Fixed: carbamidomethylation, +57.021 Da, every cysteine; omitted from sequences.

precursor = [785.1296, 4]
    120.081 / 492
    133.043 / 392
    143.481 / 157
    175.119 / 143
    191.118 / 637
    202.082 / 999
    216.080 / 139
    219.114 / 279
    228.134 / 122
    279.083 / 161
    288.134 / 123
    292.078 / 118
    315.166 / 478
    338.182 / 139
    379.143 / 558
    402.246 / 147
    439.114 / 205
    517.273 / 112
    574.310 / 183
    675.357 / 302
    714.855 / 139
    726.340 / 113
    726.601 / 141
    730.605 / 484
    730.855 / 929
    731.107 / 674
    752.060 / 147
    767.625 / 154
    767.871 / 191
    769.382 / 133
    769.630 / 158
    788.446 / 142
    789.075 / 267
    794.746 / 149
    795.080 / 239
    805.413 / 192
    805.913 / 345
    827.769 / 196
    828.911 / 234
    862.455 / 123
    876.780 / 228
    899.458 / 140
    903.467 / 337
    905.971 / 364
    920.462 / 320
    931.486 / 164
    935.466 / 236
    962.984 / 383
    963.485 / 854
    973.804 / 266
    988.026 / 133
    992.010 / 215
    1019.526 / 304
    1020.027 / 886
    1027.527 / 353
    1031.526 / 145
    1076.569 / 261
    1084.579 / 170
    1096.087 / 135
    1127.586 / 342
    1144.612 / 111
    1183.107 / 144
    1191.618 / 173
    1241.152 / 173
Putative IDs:
  AFCMM[Oxidation]VQSLAINVHDLM[Oxidation]LQDITHVYR (moderate, 65%)
  AFCM[Oxidation]MVQSLAINVHDLM[Oxidation]LQDITHVYR (very low, 30%)
The site of the modification is ambiguous.
Taxon: Caenorhabditis elegans | Observed mass: 3136.489 Da
Annotation, taking the likeliest candidate:
120.08  immonium F
133.04  immonium C(cam)
175.12  y1
191.12  a2
219.11  b2
315.17  internal-VQS
338.18  y2
379.14  b3
439.11  internal-CMM[Oxidation]
574.31  y4
675.36  y5
730.61  y24⁴⁺
730.86  y24⁴⁺ M+1
731.11  y24⁴⁺ M+2
752.06  y19³⁺
788.45  y6
794.75  y20³⁺
795.08  y20³⁺ M+1
827.77  y21³⁺
828.91  y13²⁺
876.78  y22³⁺
903.47  y7
920.46  y23³⁺
935.47  y15²⁺
973.80  y24³⁺
992.01  y16²⁺
1027.53  y17²⁺
1031.53  y8
1127.59  y19²⁺
1144.61  y9
1183.11  y20-NH3²⁺
1191.62  y20²⁺
1241.15  y21²⁺

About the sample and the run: Sample source (organism): Caenorhabditis elegans. Sample conditions: treatment: BS3 cross-linking; dose: 0.5 mM BS3; extract: in-gel trypsin digest of cross-linked bands. Proteolytic enzyme: trypsin. Note that the instrument was Orbitrap Ascend.